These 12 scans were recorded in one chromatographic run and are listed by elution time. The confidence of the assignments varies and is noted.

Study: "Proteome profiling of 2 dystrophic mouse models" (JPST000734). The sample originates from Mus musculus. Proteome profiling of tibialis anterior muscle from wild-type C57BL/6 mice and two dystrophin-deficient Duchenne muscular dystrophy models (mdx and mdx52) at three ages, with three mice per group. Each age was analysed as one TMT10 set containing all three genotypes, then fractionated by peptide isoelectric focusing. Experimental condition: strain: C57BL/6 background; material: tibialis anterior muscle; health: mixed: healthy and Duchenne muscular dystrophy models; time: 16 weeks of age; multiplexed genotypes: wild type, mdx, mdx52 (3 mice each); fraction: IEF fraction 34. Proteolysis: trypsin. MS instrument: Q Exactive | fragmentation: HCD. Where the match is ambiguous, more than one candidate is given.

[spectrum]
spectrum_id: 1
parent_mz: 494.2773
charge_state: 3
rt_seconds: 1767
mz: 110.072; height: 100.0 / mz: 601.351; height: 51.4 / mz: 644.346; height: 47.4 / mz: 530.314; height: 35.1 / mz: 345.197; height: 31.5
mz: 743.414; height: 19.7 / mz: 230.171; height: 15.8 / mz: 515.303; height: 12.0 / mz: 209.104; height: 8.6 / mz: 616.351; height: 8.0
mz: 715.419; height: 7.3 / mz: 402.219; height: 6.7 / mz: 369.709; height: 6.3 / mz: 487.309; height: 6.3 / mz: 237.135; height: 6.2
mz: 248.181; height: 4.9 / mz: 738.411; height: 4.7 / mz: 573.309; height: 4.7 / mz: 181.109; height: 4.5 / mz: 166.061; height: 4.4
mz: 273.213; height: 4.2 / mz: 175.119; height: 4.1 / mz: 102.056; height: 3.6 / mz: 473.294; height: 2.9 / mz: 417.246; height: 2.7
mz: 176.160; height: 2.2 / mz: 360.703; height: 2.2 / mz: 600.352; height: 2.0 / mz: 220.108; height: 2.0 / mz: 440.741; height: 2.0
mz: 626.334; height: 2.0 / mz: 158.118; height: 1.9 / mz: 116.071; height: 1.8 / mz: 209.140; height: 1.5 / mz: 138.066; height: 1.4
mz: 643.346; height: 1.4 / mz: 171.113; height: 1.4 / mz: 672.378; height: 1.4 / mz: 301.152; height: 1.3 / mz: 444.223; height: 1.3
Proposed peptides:
1. [TMT6plex]-DGIEVHAGD[Dehydrated]K[TMT6plex]	0.90
Modifications: a TMT 6/10/11-plex tag on the N-terminus, dehydration on D9 and a TMT 6/10/11-plex tag on K10
Monoisotopic mass: 1479.8087 Da
Share of listed intensity explained: 90%
Matched peaks:
102.06: imm. E
110.07: imm. H
171.11: int GI
181.11: int HA-CO
209.10: int HA
209.14: int VH-CO
230.17: cleaved tag
237.14: int VH
345.20: b1+
360.70: y5-H2O++
369.71: y5++
402.22: b2+
440.74: b6++
473.29: y2+
487.31: a3+
515.30: b3+
530.31: y3+
601.35: y4+
616.35: a4+
626.33: b4-H2O+
644.35: b4+
715.42: a5+
738.41: y5+
743.41: b5+

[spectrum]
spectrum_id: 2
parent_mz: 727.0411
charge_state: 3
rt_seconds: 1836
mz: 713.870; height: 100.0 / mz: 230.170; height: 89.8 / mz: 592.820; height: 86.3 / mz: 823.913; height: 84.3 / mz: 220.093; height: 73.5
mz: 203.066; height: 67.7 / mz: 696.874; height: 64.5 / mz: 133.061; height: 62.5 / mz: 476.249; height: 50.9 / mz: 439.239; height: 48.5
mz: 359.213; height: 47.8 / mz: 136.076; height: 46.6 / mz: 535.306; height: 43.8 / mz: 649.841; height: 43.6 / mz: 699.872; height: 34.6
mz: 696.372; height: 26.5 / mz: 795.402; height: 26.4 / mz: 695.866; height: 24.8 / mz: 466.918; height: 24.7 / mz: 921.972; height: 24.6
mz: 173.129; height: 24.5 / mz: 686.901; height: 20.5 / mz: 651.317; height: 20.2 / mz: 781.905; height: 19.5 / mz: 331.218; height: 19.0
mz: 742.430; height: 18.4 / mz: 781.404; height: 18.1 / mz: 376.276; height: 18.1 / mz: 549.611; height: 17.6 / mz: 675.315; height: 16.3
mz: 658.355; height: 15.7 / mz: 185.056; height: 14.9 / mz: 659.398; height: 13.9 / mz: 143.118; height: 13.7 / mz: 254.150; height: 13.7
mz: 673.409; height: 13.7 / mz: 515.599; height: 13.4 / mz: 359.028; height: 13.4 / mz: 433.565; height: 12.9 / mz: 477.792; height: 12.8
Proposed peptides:
1. [TMT6plex]-ETHK[TMT6plex]DDGGQYGITVSN	0.99
Modifications: a TMT 6/10/11-plex tag on the N-terminus and a TMT 6/10/11-plex tag on K4
Monoisotopic mass: 2178.0959 Da
Share of listed intensity explained: 59%
Matched peaks:
133.06: y1+
136.08: imm. Y
203.07: y2-NH3+
220.09: y2+
230.17: cleaved tag
331.22: a1+
359.21: b1+
477.79: b4++
535.31: b5++
592.82: b6++
649.84: b8++
713.87: b9++
795.40: b10++
823.91: b11++
921.97: b13-H2O++

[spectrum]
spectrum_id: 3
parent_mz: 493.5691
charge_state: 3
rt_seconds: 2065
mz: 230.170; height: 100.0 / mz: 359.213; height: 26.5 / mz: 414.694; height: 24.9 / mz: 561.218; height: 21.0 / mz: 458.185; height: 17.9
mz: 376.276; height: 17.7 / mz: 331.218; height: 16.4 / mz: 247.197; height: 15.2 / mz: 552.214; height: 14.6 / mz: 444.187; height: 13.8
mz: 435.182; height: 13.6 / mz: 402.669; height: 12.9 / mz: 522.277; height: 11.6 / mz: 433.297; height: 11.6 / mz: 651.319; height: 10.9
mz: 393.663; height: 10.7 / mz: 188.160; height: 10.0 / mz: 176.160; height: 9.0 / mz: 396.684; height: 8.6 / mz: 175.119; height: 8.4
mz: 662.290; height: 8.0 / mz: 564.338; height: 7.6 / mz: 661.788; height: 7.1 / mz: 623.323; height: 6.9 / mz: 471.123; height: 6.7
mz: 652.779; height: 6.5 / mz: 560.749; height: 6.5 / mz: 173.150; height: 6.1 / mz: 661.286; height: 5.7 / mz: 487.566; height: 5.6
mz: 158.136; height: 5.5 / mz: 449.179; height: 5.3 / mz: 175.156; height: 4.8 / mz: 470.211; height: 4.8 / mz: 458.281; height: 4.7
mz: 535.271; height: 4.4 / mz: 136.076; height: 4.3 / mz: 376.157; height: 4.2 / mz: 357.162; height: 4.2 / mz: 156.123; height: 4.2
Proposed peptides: not identified

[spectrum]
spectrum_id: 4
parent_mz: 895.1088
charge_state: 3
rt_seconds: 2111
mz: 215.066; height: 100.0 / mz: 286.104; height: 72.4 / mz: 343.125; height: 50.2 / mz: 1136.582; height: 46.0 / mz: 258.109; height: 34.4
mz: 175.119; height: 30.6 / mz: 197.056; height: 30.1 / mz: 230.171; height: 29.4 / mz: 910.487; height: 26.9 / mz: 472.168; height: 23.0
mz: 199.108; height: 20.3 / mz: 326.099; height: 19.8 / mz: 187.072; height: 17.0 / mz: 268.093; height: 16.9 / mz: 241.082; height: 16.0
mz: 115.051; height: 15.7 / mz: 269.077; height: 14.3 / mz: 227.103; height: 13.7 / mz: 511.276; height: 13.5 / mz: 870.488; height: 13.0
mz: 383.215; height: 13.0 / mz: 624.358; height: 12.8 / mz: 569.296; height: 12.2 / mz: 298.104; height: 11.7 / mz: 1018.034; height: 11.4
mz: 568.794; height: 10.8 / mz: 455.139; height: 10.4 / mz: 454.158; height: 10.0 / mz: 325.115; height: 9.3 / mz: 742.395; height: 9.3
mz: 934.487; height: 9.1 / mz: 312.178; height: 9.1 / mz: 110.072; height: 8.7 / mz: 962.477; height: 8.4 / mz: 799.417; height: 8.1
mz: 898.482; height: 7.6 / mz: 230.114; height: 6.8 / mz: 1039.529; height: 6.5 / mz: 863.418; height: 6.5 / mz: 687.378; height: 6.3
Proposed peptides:
1. [TMT6plex]-NAGEIGEM[Oxidation]K[Succinyl]DGVPEGTQLQAHR as its M+1 isotope	0.40
2. other	0.60
Matched peaks:
110.07: imm. H
175.12: y1+
230.17: cleaved tag
258.11: int AGE
312.18: y2+
383.22: y3+
511.28: y4+
568.79: y10++
569.30: y10++ M+1
624.36: y5+
910.49: y8+
1039.53: y9+
1136.58: y10+

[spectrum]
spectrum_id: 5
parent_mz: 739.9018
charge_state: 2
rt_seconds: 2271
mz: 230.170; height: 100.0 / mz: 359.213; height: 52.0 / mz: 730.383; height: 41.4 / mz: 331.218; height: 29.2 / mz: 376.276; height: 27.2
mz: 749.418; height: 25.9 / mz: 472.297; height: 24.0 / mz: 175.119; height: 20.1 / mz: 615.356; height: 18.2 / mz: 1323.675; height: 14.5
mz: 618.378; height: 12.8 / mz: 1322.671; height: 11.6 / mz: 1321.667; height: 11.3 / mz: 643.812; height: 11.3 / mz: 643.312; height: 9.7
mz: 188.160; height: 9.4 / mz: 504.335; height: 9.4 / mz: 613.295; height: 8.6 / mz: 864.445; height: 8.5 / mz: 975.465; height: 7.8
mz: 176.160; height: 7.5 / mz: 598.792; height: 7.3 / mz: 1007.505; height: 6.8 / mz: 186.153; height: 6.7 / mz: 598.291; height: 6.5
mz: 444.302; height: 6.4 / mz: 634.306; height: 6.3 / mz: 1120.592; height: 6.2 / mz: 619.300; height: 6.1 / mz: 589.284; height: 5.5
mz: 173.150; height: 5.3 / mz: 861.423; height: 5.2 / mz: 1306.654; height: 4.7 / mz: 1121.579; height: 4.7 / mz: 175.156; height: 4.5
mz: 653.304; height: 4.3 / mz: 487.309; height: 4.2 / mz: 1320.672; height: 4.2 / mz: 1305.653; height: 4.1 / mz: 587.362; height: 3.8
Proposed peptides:
1. [TMT6plex]-ELE[Methyl]DMNQK[TMT6plex]	0.90
Modifications: a TMT 6/10/11-plex tag on the N-terminus, methylation on E3 and a TMT 6/10/11-plex tag on K8
Monoisotopic mass: 1477.7852 Da
Share of listed intensity explained: 69%
Matched peaks:
230.17: cleaved tag
331.22: a1+
359.21: b1+
376.28: y1+
444.30: a2+
472.30: b2+
487.31: y2-NH3+
504.34: y2+
587.36: a3+
615.36: b3+
618.38: y3+
730.38: b4+
749.42: y4+
861.42: b5+
864.45: y5+
975.47: b6+
1007.51: y6+
1120.59: y7+

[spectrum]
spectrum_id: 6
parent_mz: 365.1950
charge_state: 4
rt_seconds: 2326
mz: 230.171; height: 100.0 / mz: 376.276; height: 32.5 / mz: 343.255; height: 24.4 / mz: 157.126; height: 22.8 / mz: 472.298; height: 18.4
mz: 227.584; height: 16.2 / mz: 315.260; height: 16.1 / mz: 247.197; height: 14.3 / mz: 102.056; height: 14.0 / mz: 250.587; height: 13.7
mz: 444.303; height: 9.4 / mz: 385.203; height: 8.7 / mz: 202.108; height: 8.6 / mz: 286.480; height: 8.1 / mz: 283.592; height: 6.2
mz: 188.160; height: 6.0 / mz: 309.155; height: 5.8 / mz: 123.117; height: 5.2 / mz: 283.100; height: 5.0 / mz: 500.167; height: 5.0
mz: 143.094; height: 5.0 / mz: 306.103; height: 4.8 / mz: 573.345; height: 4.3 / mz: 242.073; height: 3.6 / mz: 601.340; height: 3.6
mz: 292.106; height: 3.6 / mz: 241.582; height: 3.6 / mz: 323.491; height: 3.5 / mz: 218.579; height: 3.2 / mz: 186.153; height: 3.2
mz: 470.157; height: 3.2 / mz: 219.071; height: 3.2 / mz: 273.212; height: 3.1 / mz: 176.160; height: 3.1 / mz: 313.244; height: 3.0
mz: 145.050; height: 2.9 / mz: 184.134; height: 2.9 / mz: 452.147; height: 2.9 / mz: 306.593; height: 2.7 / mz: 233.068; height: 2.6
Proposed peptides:
1. [TMT6plex]-LEELNSEK[TMT6plex] with a calcium ion in place of two protons (+37.947 Da); the site is not settled	0.90
Matched peaks:
102.06: imm. E
230.17: cleaved tag
315.26: a1+
343.26: b1+
376.28: y1+
444.30: a2+
472.30: b2+
573.35: a3+
601.34: b3+

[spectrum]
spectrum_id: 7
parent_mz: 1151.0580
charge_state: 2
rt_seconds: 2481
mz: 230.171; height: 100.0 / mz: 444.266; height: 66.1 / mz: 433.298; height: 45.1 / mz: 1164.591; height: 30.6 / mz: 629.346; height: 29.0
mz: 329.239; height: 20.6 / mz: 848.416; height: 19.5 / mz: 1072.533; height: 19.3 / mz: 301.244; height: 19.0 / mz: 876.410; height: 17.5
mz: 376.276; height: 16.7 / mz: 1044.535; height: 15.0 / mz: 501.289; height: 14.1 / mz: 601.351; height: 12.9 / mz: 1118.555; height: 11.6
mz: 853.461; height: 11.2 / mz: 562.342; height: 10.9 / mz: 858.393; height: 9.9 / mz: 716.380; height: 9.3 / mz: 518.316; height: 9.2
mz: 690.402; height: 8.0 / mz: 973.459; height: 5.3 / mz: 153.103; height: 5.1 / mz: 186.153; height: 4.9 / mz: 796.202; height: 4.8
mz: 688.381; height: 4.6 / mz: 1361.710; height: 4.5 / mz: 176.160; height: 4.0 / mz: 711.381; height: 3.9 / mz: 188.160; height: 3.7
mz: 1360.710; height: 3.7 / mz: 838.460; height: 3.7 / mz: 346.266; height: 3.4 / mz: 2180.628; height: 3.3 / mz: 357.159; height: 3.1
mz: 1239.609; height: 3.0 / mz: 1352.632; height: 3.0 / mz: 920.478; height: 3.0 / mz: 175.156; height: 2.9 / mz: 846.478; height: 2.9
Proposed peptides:
1. [TMT6plex]-VDGQSC[Carbamidomethyl]PVPM[Oxidation]MYQEGK[TMT6plex] as its M+1 isotope	0.60
2. [TMT6plex]-VDGQSC[Carbamidomethyl]PVPMM[Oxidation]YQEGK[TMT6plex] as its M+1 isotope	0.35
Positional isomers that this scan does not fully resolve.
Matched peaks, taking the likeliest candidate:
230.17: cleaved tag
301.24: a1+
329.24: b1+
357.16: int C[Carbamidomethyl]PV
376.28: y1+
433.30: y2+
444.27: b2+
501.29: b3+
562.34: y3+
601.35: a4+
629.35: b4+
688.38: a5+
690.40: y4+
716.38: b5+
848.42: a6+
853.46: y5+
858.39: b6-H2O+
876.41: b6+
973.46: b7+
1044.54: a8+
1072.53: b8+
1164.59: y8-CH4SO+
1360.71: y10-CH4SO+
1361.71: y10-CH4SO+ M+1

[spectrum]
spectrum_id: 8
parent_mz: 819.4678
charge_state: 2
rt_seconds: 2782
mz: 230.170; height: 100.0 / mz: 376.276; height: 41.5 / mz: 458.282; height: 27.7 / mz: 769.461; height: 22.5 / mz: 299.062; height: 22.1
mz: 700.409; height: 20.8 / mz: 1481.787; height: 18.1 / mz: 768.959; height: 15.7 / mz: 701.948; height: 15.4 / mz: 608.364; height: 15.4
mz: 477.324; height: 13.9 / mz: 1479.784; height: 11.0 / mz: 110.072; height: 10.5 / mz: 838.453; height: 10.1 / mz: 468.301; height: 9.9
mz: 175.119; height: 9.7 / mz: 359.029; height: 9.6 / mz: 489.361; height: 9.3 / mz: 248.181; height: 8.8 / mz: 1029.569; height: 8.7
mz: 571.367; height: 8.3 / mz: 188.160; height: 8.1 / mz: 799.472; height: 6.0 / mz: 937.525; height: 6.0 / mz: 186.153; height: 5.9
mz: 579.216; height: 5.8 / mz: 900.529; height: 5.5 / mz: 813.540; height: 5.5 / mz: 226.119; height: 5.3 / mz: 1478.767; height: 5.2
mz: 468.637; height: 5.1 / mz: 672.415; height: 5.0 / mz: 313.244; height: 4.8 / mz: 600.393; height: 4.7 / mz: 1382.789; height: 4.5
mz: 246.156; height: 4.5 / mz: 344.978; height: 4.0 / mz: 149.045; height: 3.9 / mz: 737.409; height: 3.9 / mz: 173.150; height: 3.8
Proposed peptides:
1. [TMT6plex]-K[Succinyl]LEVTEMTK[TMT6plex] as its M+1 isotope	0.90
Modifications: a TMT 6/10/11-plex tag on the N-terminus, succinylation on K1 and a TMT 6/10/11-plex tag on K9
Monoisotopic mass: 1635.9159 Da
Share of listed intensity explained: 54%
Matched peaks:
230.17: cleaved tag
376.28: y1+
458.28: b1+
477.32: y2+
571.37: b2+
608.36: y3+
672.42: a3+
700.41: b3+
737.41: y4+
799.47: b4+
838.45: y5+
900.53: b5+
937.53: y6+
1029.57: b6+

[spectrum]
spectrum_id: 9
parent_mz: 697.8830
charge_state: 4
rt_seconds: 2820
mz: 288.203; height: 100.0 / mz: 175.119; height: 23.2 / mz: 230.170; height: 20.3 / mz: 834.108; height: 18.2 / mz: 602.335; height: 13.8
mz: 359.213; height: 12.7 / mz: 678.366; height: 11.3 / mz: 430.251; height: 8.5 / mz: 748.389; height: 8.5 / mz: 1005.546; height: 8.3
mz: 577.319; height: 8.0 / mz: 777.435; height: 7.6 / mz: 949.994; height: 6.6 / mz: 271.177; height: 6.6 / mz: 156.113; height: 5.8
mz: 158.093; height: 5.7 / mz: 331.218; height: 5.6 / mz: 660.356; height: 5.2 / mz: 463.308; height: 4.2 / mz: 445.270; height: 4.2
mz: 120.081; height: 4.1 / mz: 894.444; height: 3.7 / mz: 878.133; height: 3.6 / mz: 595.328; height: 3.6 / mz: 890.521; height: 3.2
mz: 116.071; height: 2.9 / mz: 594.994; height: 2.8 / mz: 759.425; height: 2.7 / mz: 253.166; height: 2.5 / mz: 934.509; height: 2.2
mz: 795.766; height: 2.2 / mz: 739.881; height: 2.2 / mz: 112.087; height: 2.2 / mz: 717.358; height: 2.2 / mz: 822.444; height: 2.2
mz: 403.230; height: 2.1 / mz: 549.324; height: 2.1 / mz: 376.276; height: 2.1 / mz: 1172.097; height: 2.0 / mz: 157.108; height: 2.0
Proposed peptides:
1. [TMT6plex]-EAFTVIDQN[Ammonia-loss]RDGIIDK[TMT6plex]EDLR	0.20
2. [TMT6plex]-EAFTVIDQ[Ammonia-loss]NRDGIIDK[TMT6plex]EDLR	0.15
3. other	0.65
Positional isomers that this scan does not fully resolve.
Matched peaks, taking the likeliest candidate:
112.09: imm. R-NH3
120.08: imm. F
157.11: y1-H2O+
158.09: y1-NH3+
175.12: y1+
230.17: cleaved tag
271.18: y2-NH3+
288.20: y2+
331.22: a1+
359.21: b1+
403.23: y3+
430.25: b2+
445.27: y5++
549.32: a3+
577.32: b3+
595.33: y13+++
602.34: int DK[TMT6plex]E
660.36: b4-H2O+
678.37: b4+
717.36: int DK[TMT6plex]ED
759.43: b5-H2O+
777.44: b5+
890.52: b6+
949.99: y14++
1005.55: b7+

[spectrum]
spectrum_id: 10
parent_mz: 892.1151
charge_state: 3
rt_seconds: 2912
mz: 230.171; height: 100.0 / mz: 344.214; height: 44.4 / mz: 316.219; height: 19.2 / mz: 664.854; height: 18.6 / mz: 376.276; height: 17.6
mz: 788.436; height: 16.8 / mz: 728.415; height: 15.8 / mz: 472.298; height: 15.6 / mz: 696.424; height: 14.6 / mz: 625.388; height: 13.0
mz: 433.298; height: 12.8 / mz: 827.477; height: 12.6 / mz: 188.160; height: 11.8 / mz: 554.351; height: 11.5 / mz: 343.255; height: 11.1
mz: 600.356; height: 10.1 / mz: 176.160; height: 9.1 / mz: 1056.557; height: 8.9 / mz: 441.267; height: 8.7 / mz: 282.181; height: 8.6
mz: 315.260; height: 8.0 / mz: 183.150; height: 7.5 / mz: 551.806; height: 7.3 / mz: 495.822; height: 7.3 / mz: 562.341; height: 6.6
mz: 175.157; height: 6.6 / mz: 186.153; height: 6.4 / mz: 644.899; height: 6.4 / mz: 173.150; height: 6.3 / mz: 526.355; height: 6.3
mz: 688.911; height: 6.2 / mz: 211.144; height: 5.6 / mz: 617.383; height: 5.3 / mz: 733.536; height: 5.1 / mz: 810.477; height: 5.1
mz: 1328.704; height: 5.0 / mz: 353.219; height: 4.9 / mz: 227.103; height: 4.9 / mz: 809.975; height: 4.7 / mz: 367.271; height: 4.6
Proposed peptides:
1. [TMT6plex]-NPLAAMMEEEPESARPEEGK[TMT6plex] as its M+1 isotope	0.99
Modifications: a TMT 6/10/11-plex tag on the N-terminus and a TMT 6/10/11-plex tag on K20
Monoisotopic mass: 2672.3191 Da
Share of listed intensity explained: 67%
Matched peaks:
183.15: int PL-CO
211.14: int PL
227.10: int EP
230.17: cleaved tag
282.18: int PLA
316.22: a1+
344.21: b1+
353.22: int PLAA
376.28: y1+
433.30: y2+
441.27: b2+
526.36: a3+
551.81: y8++
554.35: b3+
562.34: y3+
625.39: b4+
664.85: y10++
696.42: b5+
788.44: y5+
1328.70: y10+

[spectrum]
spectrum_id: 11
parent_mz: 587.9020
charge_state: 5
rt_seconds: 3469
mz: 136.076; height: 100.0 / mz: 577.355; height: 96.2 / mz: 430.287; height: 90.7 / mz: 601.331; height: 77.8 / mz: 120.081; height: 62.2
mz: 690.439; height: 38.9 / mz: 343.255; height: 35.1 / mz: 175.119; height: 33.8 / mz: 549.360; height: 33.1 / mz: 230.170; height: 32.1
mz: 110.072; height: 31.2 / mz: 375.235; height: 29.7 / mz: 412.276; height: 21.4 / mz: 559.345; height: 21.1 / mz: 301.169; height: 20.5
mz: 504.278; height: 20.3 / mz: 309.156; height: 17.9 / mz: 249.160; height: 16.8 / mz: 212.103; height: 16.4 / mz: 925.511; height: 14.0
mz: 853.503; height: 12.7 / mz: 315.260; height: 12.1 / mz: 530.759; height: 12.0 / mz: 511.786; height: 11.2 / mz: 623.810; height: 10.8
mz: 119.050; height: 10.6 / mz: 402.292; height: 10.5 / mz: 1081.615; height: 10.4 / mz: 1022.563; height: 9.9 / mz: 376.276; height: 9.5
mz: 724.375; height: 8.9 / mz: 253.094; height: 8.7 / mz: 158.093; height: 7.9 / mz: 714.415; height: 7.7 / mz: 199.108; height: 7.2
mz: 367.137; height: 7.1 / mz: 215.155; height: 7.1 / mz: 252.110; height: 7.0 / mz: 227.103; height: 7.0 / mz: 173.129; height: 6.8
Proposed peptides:
1. [TMT6plex]-LSFLYLDHNDLESVPPNLPESLR with a calcium ion in place of two protons (+37.947 Da); the site is not settled	0.90
Matched peaks:
110.07: imm. H
120.08: imm. F
136.08: imm. Y
158.09: y1-NH3+
175.12: y1+
199.11: int PE-CO
212.10: int PN
227.10: int PE
230.17: cleaved tag
252.11: int HN
253.09: int DH
301.17: y5++
309.16: int PPN
315.26: a1+
343.26: b1+
367.14: int DHN
375.24: y3+
402.29: a2+
412.28: b2-H2O+
430.29: b2+
504.28: y4+
511.79: y9++
549.36: a3+
559.35: b3-H2O+
577.36: b3+
601.33: y5+
690.44: b4+
714.42: y6+
724.38: b10++
853.50: b5+
925.51: y8+
1022.56: y9+
1081.62: b7+

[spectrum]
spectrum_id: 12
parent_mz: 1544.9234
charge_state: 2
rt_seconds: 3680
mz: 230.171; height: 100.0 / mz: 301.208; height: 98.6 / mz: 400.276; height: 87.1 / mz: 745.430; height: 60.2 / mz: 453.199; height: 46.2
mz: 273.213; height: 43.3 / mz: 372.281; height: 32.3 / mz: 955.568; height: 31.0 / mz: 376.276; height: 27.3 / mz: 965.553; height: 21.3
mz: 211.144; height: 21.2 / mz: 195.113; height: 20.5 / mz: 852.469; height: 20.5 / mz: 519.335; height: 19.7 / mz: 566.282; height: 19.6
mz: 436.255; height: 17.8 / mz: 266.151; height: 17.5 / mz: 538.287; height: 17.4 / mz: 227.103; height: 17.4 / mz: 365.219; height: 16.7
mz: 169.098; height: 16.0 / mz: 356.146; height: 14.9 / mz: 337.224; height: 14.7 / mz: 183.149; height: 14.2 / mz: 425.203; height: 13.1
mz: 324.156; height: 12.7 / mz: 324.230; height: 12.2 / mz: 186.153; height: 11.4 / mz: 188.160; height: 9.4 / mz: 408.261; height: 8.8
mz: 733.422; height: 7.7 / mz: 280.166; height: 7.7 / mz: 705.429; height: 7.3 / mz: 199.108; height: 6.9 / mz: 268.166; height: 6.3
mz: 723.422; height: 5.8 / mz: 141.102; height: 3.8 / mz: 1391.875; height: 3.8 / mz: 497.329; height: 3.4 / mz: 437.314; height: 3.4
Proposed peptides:
1. [TMT6plex]-AVPPEEIPPAVAPSIPLLLPLPEE[Methyl]K[TMT6plex]	0.40
2. other	0.60
Matched peaks:
141.10: int PA-CO
169.10: int PA
183.15: int IP-CO
195.11: int PP
199.11: int PE-CO
211.14: int IP
227.10: int PE
230.17: cleaved tag
266.15: int PPA
268.17: int PAV
273.21: a1+
301.21: b1+
324.16: int PPE
324.23: int IPL
356.15: int PEE
365.22: int PPAV
372.28: a2+
376.28: y1+
400.28: b2+
436.26: int PPAVA
437.31: int IPLL
453.20: int PPEE
497.33: b3+
519.34: y2+
566.28: int PPEEI
723.42: b5+
745.43: y4+
852.47: b6+
955.57: y6+
965.55: b7+
1391.88: y10+